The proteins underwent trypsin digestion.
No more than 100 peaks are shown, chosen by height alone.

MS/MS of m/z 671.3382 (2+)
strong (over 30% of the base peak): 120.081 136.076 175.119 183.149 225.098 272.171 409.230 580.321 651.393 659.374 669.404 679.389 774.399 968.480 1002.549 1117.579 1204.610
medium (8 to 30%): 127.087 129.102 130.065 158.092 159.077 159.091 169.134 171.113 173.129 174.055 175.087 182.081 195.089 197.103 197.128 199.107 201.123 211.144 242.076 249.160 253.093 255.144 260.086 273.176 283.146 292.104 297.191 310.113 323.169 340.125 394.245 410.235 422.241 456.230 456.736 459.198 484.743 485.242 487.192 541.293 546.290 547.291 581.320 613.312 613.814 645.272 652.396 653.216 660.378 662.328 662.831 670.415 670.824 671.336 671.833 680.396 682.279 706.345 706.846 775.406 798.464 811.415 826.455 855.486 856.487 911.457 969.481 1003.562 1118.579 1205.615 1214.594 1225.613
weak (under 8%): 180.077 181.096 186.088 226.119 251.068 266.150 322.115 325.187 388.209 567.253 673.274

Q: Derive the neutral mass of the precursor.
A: The m/z less the proton mass (1.00728), all multiplied by 2, is 1340.662 Da.

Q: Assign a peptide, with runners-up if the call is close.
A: HSDFWPVINAR
Confidence: 99%
Not ruled out: nothing close

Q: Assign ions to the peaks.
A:
120.081: F immonium
158.092: y1-NH3
159.091: W immonium
175.119: y1
197.103: a2
225.098: b2
322.115: b3-H2O
340.125: b3
459.198: a4
487.192: b4
662.328: p-H2O(2+)
662.831: p-H2O(2+) M+1
669.404: y6
671.336: p(2+)
671.833: p(2+) M+1
673.274: b5
855.486: y7
856.487: y7 M+1
1002.549: y8
1003.562: y8 M+1
1117.579: y9
1118.579: y9 M+1
1204.610: y10
1205.615: y10 M+1

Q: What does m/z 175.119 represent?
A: The ion at m/z 175.119 is y1, corresponding to the last residue (R), charge 1+.